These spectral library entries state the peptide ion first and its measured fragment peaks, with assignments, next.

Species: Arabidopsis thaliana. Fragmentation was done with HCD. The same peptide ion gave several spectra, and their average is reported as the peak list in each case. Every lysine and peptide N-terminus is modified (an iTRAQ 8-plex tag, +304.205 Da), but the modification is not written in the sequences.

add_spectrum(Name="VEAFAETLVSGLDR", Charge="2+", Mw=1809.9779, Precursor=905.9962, peak_mz=np.array([106.681,106.744,109.457,109.474,109.491,139.086,140.980,141.004,141.028,141.093,143.100,145.100,145.109,159.092,171.040,175.118,184.132,184.168,184.204,184.240,201.086,201.184,203.182,205.191,219.111,219.194,250.674,250.727,273.118,284.125,290.147,300.157,302.134,304.225,305.207,348.154,358.180,360.871,360.970,361.068,376.280,386.178,404.277,419.198,460.251,505.327,520.238,530.255,533.317,547.280,564.019,604.357,646.351,751.424,759.431,822.467,860.479,861.506,951.513,989.529,1060.565,1278.705,1407.687,1506.798]), h=np.array([0.12,0.09,0.18,0.17,0.22,0.10,0.09,0.11,0.15,0.10,0.10,0.14,0.13,0.09,0.11,1.00,0.17,0.22,0.16,0.09,0.14,0.35,0.16,0.09,0.11,0.10,0.14,0.11,0.20,0.11,0.09,0.12,0.12,0.10,0.15,0.12,0.09,0.18,0.37,0.18,0.17,0.09,0.67,0.09,0.13,0.13,0.10,0.12,0.47,0.17,0.21,0.29,0.14,0.16,0.21,0.14,0.26,0.16,0.18,0.13,0.17,0.11,0.16,0.11]), annotation=["","","","","","","","","","","","","","","","y1","","","","","internal-EA","","","","internal-AF","","","","y2-NH3","internal-AET-H2O","y2","","internal-AET","","intact tag","internal-EAF","","","","","a1","","b1","","y4","a2","","y5-NH3","b2","y5","","b3","y6","b4","y7","b5","y8","","b6","y9","y10","y12","y13",""])
Match confidence: confident, 99%